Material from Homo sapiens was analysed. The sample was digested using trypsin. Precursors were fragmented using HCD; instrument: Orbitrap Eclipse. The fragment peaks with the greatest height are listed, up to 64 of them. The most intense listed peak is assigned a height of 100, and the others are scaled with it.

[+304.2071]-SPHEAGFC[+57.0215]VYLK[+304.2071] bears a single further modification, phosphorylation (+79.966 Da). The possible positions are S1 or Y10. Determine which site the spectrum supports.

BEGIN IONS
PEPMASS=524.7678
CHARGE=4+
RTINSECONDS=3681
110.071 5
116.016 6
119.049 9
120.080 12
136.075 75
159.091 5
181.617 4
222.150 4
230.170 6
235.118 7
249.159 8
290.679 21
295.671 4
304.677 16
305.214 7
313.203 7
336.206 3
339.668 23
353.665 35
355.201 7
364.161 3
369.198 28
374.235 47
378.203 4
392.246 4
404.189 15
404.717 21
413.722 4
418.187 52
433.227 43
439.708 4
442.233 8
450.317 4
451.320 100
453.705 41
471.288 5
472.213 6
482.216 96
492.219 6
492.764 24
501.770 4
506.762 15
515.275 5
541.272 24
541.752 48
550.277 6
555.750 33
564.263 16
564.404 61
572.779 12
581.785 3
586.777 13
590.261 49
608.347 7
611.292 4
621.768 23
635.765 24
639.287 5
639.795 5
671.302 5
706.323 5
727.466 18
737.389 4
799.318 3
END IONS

The modification is on S1: [+304.2071]-S[+79.9663]PHEAGFC[+57.0215]VYLK[+304.2071]. Ion evidence (b4²⁺ at 418.187, b5²⁺ at 453.705 and b6²⁺ at 482.216) fits S1, not Y10.

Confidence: firm
Marked peaks: [(110.071, "H immonium"), (120.080, "F immonium"), (136.075, "Y immonium"), (235.118, "int PH"), (304.677, "b3-H3PO4²⁺"), (305.214, "cleaved tag"), (353.665, "b3²⁺"), (364.161, "int PHE"), (369.198, "b4-H3PO4²⁺"), (404.717, "b5-H3PO4²⁺"), (418.187, "b4²⁺"), (433.227, "b6-H3PO4²⁺"), (451.320, "y1"), (453.705, "b5²⁺"), (471.288, "b2-H3PO4"), (472.213, "b1"), (482.216, "b6²⁺"), (492.219, "int PHEAG"), (506.762, "b7-H3PO4²⁺"), (541.272, "a2"), (555.750, "b7²⁺"), (564.404, "y2"), (586.777, "b8-H3PO4²⁺"), (608.347, "b3-H3PO4"), (635.765, "b8²⁺"), (639.287, "int PHEAGF"), (706.323, "b3"), (727.466, "y3"), (737.389, "b4-H3PO4")]